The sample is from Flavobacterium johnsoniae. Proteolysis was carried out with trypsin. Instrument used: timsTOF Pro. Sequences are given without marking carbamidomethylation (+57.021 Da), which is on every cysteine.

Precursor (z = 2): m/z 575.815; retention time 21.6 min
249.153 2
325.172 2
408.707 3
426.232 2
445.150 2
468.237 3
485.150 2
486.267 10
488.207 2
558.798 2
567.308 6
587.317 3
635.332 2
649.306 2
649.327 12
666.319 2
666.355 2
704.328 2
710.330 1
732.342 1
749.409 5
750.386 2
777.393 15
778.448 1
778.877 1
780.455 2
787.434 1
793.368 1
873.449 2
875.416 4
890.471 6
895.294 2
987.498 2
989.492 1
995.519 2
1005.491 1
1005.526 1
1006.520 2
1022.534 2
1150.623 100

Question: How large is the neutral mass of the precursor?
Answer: 1149.615 Da, the result of (m/z minus 1.00728) times 2.

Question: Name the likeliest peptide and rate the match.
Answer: RTDLYQINK (prob. 0.99)

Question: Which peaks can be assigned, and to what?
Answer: 778.448 y6, 486.267 b4, 649.327 b5, 325.172 b5²⁺, 777.393 b6, 890.471 b7, 873.449 b7-NH3, 987.498 b8-NH3, 567.308 p-NH3²⁺, 1150.623 p

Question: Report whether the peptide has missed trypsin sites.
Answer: Number missed: 1, directly after R1.

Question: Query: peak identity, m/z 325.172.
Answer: m/z 325.172 is identified as b5²⁺, representing the first 5 residues (RTDLY), charge 2+.

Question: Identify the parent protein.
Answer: Predicted amidohydrolase (SAMN05444388_10864, A0A1M5R9G8), residues 512 to 520; it is shared, with other genes numbering 1.